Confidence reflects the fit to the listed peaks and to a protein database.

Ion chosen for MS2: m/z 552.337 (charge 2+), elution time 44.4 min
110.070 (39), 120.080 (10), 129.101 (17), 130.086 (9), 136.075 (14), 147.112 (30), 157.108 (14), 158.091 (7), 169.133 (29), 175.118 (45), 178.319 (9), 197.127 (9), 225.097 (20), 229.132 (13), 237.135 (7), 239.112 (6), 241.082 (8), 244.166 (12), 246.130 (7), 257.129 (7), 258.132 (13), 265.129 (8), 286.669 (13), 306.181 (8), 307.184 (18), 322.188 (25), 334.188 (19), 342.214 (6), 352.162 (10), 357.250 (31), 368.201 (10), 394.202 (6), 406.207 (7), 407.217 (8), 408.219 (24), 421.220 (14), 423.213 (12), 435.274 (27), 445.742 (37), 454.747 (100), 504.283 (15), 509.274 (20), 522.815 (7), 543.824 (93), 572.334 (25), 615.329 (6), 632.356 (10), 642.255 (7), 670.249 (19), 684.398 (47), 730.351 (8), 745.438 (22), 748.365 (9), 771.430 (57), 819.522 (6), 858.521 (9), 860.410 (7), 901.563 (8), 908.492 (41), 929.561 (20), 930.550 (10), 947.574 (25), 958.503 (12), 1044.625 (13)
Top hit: RQLAYILAR (confidence 0.99)
Mods: none; Intensity explained: 25%; Cleavages seen: 6 of 8; Residues whose order the peaks leave open: L3-Y5
Ions assigned: 136.075 [Y immonium]; 157.108 [y1-H2O]; 158.091 [y1-NH3]; 175.118 [y1]; 229.132 [y2-NH3]; 342.214 [y3-NH3]; 543.824 [prec-NH3++]; 615.329 [b5-NH3]; 632.356 [b5]; 745.438 [b6]; 819.522 [y7]; 858.521 [b7]; 901.563 [a8]; 929.561 [b8]; 930.550 [y8-NH3]; 947.574 [y8]

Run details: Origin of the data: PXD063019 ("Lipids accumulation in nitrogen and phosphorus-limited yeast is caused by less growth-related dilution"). Species listed for the study: Yarrowia lipolytica and Rhodotorula toruloides. Sample details: strain: IFO0880; material: cells; method: label-free data-dependent acquisition, Orbitrap Fusion Lumos. Cleavage enzyme: trypsin. Peptide fragmentation: HCD.